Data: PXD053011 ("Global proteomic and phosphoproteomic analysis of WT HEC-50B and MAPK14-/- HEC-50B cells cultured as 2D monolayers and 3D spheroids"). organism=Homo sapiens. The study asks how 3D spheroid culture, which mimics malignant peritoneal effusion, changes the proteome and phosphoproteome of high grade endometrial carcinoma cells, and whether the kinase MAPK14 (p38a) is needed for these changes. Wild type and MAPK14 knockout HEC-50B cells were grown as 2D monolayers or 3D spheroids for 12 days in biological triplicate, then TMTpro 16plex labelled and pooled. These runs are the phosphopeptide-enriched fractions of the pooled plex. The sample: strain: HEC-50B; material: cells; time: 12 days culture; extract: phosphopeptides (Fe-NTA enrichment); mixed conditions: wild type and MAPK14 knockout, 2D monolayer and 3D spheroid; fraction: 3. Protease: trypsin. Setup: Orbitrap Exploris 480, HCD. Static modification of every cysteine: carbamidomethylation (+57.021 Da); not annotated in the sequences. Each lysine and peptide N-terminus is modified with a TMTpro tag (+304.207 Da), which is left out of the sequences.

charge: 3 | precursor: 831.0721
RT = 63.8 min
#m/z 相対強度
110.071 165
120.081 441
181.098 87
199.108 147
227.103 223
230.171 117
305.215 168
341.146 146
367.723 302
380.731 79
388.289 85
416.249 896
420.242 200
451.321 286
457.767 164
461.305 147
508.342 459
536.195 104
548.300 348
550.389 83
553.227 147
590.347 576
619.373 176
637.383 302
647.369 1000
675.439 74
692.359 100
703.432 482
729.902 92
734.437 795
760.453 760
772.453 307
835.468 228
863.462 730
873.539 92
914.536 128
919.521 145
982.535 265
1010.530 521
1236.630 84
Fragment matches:
120.081,Imm-F
199.108,internal PE-CO
227.103,internal PE
305.215,intact tag
341.146,internal PEN
367.723,y4++
416.249,y5++
451.321,y1+
457.767,y6-H3PO4++
461.305,b2+
508.342,y2+
590.347,b3+
619.373,y3-H2O+
637.383,y3+
675.439,a4+
692.359,y10-H3PO4++
703.432,b4+
734.437,y4+
835.468,a5+
863.462,b5+
914.536,y6-H3PO4+
982.535,a6+
1010.530,b6+
1236.630,b8+
Sequences that fit:
* GVELCFPENET(ph)PPEGK [0.99]
Modified residues: phosphorylation on T11
Elemental formula: C94[13C]14H170N21[15N]4O37PS
Precursor mass error: -2.2 ppm
Share of listed intensity explained: 67%
Bonds covered: 11 of 15
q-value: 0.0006
Protein: Serine/threonine-protein kinase ATR (ATR, Q13535)
Measured neutral mass: 2490.194 Da
Residues whose order the peaks leave open: G1-V2, P7-E8, N9-T11